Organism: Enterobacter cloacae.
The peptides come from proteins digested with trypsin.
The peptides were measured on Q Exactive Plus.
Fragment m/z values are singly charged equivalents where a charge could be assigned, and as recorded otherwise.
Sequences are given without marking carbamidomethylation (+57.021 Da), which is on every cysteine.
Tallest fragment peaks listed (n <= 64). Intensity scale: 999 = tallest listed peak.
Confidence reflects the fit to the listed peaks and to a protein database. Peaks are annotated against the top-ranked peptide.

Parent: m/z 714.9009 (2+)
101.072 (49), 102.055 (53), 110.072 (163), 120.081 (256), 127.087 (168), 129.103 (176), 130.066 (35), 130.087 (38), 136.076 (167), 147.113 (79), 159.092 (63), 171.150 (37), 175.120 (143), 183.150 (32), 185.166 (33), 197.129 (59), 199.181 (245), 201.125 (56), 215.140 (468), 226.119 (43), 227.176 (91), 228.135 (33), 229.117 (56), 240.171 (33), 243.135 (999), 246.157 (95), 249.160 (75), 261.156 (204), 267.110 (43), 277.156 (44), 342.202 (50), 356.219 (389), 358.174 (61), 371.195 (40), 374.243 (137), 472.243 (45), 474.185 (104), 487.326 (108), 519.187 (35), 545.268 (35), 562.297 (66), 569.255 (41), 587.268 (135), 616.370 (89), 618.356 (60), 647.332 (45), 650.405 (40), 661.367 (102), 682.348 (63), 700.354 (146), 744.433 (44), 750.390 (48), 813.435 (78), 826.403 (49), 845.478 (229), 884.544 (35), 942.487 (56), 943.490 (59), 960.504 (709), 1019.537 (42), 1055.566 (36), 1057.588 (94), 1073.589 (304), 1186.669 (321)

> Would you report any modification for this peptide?
No, nothing to report.

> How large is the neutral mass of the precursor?
Neutral mass: 1427.787 Da; formula: (m/z − 1.00728) × 2.

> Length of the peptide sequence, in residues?
The peptide is 12 residues long.

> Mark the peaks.
147.11: y1; 261.16: y2; 374.24: y3; 487.33: y4; 616.37: y5; 744.43: y6; 845.48: y7; 960.50: y8; 1073.59: y9; 1186.67: y10; 243.14: b2; 356.22: b3; 813.44: b7; 942.49: b8; 1055.57: b9; 129.10: y1-H2O; 130.09: y1-NH3; 472.24: y8-NH3^2; 215.14: a2; 199.18: internal LI-CO; 201.13: internal ID-CO; 227.18: internal LI; 228.14: internal IN; 229.12: internal ID; 342.20: internal LID; 371.20: internal QEL; 474.19: internal DTQE; 101.07: Imm-Q; 102.06: Imm-E; 943.49: b8 isotope

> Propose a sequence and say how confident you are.
LELIDTQELINK
Probability correct: 99%

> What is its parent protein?
Uncharacterized protein (HWQ14_02115, A0A7H8U9J0), residues 231 to 242.